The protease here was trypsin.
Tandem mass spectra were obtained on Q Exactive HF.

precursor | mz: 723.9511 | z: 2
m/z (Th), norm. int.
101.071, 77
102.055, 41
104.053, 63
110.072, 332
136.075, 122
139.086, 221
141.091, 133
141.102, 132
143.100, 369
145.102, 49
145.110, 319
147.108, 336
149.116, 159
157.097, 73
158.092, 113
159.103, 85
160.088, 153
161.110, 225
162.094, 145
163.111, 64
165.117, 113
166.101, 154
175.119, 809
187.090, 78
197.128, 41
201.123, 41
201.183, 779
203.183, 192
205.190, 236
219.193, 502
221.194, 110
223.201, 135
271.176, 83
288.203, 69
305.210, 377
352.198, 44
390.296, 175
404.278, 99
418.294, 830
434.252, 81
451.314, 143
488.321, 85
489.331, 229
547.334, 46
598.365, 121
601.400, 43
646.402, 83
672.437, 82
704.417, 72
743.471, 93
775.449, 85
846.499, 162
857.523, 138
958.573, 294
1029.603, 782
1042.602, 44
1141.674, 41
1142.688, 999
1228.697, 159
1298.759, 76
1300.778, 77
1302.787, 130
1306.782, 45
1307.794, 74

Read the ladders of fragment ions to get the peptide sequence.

The precursor's neutral mass is 1445.888 Da, given m/z 723.9511 and charge 2+.

y-ion ladder, read starting at the C-terminus, from H2O plus a proton (19.018):
y1 175.119: +156.101 = R
y2 288.203: +113.084 = L/I
y4 488.321: +200.118 = a gap that may be L/I + S, or T + V (this step gives no order)
y5 601.400: +113.079 = L/I
y6 672.437: +71.037 = A
y7 743.471: +71.034 = A
y8 857.523: +114.052 = N
y9 958.573: +101.050 = T
y10 1029.603: +71.030 = A
From the last y ion up to MH+: 417.29 = L/I with the terminal +304.21

b ions, from the N-terminus, starting at a proton (1.007):
b1 418.294: +417.287 = L/I with the terminal +304.21
b2 489.331: +71.037 = A
b4 704.417: +215.086 = a gap that may be N + T, or Q + S (this step gives no order)
b5 775.449: +71.032 = A
b6 846.499: +71.050 = A

These singly charged ions give only part of the sequence: [iTRAQ8plex]-LATNAAL[200.118 Da]LR. L stands for leucine or isoleucine, which have the same mass.

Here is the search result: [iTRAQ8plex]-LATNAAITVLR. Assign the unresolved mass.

200.118 Da is TV, whose residues add up to 200.116.
Peptide mass: 1445.887 Da (calculated).

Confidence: 0.99
Fragment ions:
1142.688 → b9-NH3+
418.294 → b1+
175.119 → y1+
1029.603 → y10+
305.210 → cleaved tag
958.573 → y9+
489.331 → b2+
390.296 → a1+
846.499 → b6+
857.523 → y8+
158.092 → y1-NH3+
743.471 → y7+
488.321 → y4+
775.449 → b5+
271.176 → y2-NH3+
672.437 → y6+
704.417 → b4+
288.203 → y2+
1042.602 → b8-H2O+
601.400 → y5+
1141.674 → b9-H2O+
201.123 → internal TV